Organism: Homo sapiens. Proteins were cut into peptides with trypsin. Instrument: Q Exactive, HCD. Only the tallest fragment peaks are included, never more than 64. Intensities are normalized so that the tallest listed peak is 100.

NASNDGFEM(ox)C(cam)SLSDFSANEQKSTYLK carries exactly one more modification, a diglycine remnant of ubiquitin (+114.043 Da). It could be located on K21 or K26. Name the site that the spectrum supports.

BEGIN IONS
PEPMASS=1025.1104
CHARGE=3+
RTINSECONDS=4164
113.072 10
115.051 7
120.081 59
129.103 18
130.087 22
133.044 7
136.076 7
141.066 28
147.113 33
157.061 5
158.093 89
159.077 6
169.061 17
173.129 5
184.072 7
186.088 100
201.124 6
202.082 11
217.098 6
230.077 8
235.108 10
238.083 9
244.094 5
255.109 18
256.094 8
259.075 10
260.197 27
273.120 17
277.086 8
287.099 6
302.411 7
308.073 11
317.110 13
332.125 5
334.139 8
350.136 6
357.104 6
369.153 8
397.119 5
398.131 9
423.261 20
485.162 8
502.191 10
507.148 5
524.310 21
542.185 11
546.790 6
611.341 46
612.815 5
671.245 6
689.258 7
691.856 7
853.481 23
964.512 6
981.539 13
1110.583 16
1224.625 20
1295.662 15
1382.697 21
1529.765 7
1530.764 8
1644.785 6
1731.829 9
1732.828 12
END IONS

The signal assigned to y1 at 147.113, y2 at 260.197 and y5 at 611.341 is compatible with K21 and not with K26. Localized to K21: NASNDGFEM(ox)C(cam)SLSDFSANEQK(gg)STYLK.

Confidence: very high
Identified fragments: 186.088 = b2, 158.093 = a2, 120.081 = imm F, 611.341 = y5, 147.113 = y1, 141.066 = int(AS-H2O), 260.197 = y2, 853.481 = y6, 130.087 = y1-NH3, 524.310 = y4, 1382.697 = y11, 423.261 = y3, 1224.625 = y9, 129.103 = y1-H2O, 255.109 = b3-H2O, 169.061 = b2-NH3, 273.120 = b3, 1110.583 = y8, 1295.662 = y10, 981.539 = y7, 317.110 = int(SND), 1732.828 = y14 isotope, 202.082 = int(SN), 308.073 = int(M(ox)C(cam)), 542.185 = b6-NH3, 502.191 = b5, 259.075 = int(EM(ox)-H2O), 235.108 = int(FS), 1731.829 = y14, 334.139 = int(GFE), 256.094 = b3-NH3, 277.086 = int(EM(ox)), 1530.764 = y12 isotope, 230.077 = int(ND), 485.162 = b5-NH3, 369.153 = b4-H2O, 689.258 = b7-NH3, 1529.765 = y12, 136.076 = imm Y, 691.856 = y11++, 184.072 = int(SN-H2O), 133.044 = imm C(cam), 964.512 = y7-NH3, 546.790 = y8-H2O++, 1644.785 = y13, 350.136 = int(SDF), 159.077 = int(AS), 217.098 = int(FS-H2O), 201.124 = int(SL), 287.099 = int(NDG), 332.125 = int(SDF-H2O), 173.129 = int(SL-CO), 244.094 = int(NE), 612.815 = y9++